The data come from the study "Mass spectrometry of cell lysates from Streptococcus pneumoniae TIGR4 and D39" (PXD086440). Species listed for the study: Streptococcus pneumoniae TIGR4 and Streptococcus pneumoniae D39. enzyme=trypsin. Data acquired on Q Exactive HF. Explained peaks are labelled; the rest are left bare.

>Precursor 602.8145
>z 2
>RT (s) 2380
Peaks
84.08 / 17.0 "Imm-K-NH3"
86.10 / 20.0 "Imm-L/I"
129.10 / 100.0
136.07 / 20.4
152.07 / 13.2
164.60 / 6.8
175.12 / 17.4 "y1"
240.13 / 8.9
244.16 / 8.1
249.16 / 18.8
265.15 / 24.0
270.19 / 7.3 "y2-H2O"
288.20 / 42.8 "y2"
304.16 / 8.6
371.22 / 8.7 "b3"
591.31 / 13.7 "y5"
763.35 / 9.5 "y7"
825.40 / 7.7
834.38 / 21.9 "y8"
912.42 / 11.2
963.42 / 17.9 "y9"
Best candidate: LKEAGDTSDLR
Confidence: 98%
Modifications: none
Formula: C49H85N15O20
Calculated mass: 1203.6095 Da
Taxon: Streptococcus pneumoniae